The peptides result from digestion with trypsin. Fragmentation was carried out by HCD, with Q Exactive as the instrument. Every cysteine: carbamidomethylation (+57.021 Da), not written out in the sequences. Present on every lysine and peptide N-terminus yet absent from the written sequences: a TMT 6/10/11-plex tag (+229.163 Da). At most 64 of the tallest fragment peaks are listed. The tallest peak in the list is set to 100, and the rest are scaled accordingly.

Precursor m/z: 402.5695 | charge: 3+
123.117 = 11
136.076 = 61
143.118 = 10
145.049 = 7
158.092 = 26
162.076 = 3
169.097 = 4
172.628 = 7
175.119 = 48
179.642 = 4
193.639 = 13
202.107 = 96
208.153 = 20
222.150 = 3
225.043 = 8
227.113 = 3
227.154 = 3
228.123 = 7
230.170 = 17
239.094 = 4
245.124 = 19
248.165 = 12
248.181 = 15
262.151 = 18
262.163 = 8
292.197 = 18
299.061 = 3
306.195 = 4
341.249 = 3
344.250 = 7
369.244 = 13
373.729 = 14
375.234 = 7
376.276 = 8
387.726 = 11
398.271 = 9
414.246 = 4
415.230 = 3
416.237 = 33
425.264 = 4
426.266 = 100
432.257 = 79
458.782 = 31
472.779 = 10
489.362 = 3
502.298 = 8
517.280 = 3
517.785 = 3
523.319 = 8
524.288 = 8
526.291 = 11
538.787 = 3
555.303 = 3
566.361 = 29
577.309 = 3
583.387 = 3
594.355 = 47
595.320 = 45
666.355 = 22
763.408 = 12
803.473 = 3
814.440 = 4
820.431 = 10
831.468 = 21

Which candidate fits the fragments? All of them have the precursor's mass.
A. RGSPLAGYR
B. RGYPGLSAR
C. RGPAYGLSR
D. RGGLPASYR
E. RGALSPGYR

Candidate C. The b and y ion matches total 5 for A, 5 for B, 15 for C, 5 for D and 5 for E.

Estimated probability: 99%
Assignments:
* 175.119 = y1
* 262.151 = y2
* 375.234 = y3
* 432.257 = y4
* 595.320 = y5
* 666.355 = y6
* 763.408 = y7
* 820.431 = y8
* 193.639 = b1²⁺
* 222.150 = b2²⁺
* 306.195 = b4²⁺
* 387.726 = b5²⁺
* 831.468 = b6
* 416.237 = b6²⁺
* 472.779 = b7²⁺
* 158.092 = y1-NH3
* 245.124 = y2-NH3
* 414.246 = y4-H2O
* 415.230 = y4-NH3
* 577.309 = y5-H2O
* 426.266 = b2-NH3
* 523.319 = b3-NH3
* 262.163 = b3-NH3²⁺
* 594.355 = b4-NH3
* 814.440 = b6-NH3
* 803.473 = a6
* 169.097 = internal PA
* 136.076 = Imm-Y
* 230.170 = intact tag